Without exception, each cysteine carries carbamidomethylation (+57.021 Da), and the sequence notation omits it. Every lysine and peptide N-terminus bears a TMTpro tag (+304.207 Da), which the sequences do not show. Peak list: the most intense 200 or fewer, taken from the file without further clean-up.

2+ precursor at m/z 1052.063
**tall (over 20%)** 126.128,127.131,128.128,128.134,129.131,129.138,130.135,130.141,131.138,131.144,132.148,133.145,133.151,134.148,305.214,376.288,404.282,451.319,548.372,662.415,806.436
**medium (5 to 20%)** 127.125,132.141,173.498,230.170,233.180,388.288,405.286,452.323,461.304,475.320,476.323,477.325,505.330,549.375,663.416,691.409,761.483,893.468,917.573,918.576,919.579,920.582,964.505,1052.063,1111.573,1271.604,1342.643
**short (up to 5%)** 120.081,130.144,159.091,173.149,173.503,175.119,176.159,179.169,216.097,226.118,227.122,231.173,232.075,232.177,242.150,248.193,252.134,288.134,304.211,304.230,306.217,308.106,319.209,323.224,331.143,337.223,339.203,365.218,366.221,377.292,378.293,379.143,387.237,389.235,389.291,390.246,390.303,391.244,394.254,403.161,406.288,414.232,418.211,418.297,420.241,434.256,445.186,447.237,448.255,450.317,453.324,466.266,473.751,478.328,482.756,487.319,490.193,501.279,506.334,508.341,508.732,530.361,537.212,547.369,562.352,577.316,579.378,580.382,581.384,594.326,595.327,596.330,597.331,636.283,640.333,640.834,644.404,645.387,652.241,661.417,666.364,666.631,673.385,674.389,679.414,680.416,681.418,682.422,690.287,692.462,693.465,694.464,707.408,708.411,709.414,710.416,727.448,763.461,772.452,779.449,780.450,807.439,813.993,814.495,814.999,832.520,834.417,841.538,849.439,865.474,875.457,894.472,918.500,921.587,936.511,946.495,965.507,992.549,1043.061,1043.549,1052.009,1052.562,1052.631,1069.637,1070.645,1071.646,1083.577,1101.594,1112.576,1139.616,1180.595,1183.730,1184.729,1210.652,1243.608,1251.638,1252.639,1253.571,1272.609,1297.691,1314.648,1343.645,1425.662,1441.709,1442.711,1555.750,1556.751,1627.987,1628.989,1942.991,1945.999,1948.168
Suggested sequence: VTWDSAFCAVNPK
Assignment confidence: 99%
Could also be: none close
Modifications: only the fixed ones
Calculated monoisotopic mass: 2102.1116 Da
Share of listed intensity explained: 80%
Bonds covered: 12 of 12
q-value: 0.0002
Protein: Coronin-6 (Coro6, Q920J3)
Protein positions: 33-45
Order not shown by the fragments: none
Ion assignments: [(548.372, "y2"), (133.145, "reporter ion"), (131.138, "reporter ion"), (404.282, "b1"), (130.135, "reporter ion"), (131.144, "reporter ion"), (126.128, "reporter ion"), (134.148, "reporter ion"), (132.148, "reporter ion"), (129.131, "reporter ion"), (130.141, "reporter ion"), (128.128, "reporter ion"), (133.151, "reporter ion"), (451.319, "y1"), (305.214, "whole tag"), (376.288, "a1"), (806.436, "b4"), (662.415, "y3"), (127.131, "reporter ion"), (128.134, "reporter ion"), (129.138, "reporter ion"), (132.141, "reporter ion"), (127.125, "reporter ion"), (505.330, "b2"), (405.286, "b1 M+1"), (964.505, "b6"), (549.375, "y2 M+1"), (893.468, "b5"), (1111.573, "b7"), (1271.604, "b8"), (1342.643, "b9"), (452.323, "y1 M+1"), (761.483, "y4"), (1052.063, "parent^2+"), (663.416, "y3 M+1"), (691.409, "b3"), (832.520, "y5"), (1441.709, "b10"), (1052.562, "parent^2+ M+1"), (946.495, "b6-H2O"), (377.292, "a1 M+1"), (807.439, "b4 M+1"), (1555.750, "b11"), (306.217, "whole tag M+1"), (1272.609, "b8 M+1"), (936.511, "a6"), (992.549, "y6"), (1243.608, "a8"), (120.081, "imm(F)"), (1343.645, "b9 M+1"), (379.143, "int(AFC)"), (965.507, "b6 M+1"), (288.134, "int(TW)"), (406.288, "b1 M+2"), (644.404, "y3-H2O"), (378.293, "a1 M+2"), (1556.751, "b11 M+1"), (487.319, "b2-H2O"), (645.387, "y3-NH3"), (1112.576, "b7 M+1"), (875.457, "b5-H2O"), (1297.691, "y9"), (1083.577, "a7"), (1442.711, "b10 M+1"), (403.161, "int(TWD)"), (1139.616, "y7"), (894.472, "b5 M+1"), (331.143, "int(CAV)"), (159.091, "imm(W)"), (1043.549, "parent-NH3^2+"), (453.324, "y1 M+2"), (530.361, "y2-H2O"), (308.106, "int(FC)"), (232.075, "int(CA)"), (1210.652, "y8"), (506.334, "b2 M+1"), (130.144, "reporter ion"), (1314.648, "a9"), (490.193, "int(TWDS)"), (1043.061, "parent-H2O^2+"), (865.474, "a5"), (445.186, "int(CAVN)")]

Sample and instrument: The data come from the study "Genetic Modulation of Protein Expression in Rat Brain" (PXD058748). Taxonomy: Rattus norvegicus. Experimental condition: material: whole brain. For digestion, trypsin was used. Spectra were recorded on Orbitrap Fusion using HCD fragmentation.